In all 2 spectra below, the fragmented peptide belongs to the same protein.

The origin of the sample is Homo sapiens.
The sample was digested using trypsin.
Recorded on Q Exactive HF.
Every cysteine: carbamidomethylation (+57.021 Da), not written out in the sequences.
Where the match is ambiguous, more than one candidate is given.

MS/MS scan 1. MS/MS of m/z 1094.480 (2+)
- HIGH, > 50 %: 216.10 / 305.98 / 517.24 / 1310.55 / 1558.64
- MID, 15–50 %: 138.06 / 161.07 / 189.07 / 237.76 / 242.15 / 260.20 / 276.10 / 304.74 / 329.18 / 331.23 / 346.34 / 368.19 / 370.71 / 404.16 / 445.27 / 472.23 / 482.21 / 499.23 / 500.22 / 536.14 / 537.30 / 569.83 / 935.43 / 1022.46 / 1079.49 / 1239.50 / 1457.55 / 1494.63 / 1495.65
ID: GMSQLITM[+15.9949]ACGSCSNENALK, near certain, 99%
Assignments:
m/z 260.20: y2
m/z 331.23: y3
m/z 445.27: y4
m/z 935.43: y8
m/z 1022.46: y9
m/z 1079.49: y10
m/z 1239.50: y11
m/z 1310.55: y12
m/z 1558.64: y14
m/z 189.07: b2
m/z 276.10: b3
m/z 404.16: b4
m/z 517.24: b5
m/z 1494.63: y14-64
m/z 499.23: b5-18
m/z 500.22: b5-17
m/z 161.07: a2
m/z 216.10: SQ internal
m/z 242.15: QL internal
m/z 329.18: SQL internal

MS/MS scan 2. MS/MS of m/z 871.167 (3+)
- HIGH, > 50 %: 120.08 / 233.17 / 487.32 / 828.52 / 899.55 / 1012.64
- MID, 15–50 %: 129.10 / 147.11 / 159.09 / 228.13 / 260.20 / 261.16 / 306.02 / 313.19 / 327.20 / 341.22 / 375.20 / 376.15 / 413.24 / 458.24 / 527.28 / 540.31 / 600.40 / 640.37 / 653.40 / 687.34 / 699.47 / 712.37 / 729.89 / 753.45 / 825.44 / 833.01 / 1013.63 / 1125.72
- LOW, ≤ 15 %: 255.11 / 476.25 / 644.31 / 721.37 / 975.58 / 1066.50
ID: IFNTWLGDPSKNLLLAEVINIIK, near certain, 99%
Assignments:
m/z 147.11: y1
m/z 260.20: y2
m/z 487.32: y4
m/z 600.40: y5
m/z 699.47: y6
m/z 828.52: y7
m/z 899.55: y8
m/z 1012.64: y9
m/z 1125.72: y10
m/z 833.01: y15^2
m/z 975.58: y18^2
m/z 261.16: b2
m/z 375.20: b3
m/z 476.25: b4
m/z 687.34: b12^2
m/z 129.10: y1-18
m/z 458.24: b4-18
m/z 644.31: b5-18
m/z 233.17: a2
m/z 228.13: NL internal
m/z 313.19: PSK internal
m/z 327.20: VIN internal
m/z 341.22: NLL internal
m/z 413.24: LAEV internal
m/z 540.31: PSKNL internal
m/z 653.40: PSKNLL internal
m/z 120.08: F immonium
m/z 159.09: W immonium

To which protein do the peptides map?
4-aminobutyrate aminotransferase, mitochondrial (ABAT, P80404).

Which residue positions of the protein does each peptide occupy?
GMSQLITMACGSCSNENALK (154-173), IFNTWLGDPSKNLLLAEVINIIK (378-400).

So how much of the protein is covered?
Of the 500 residues in the protein, the peptides cover 43, or 9%.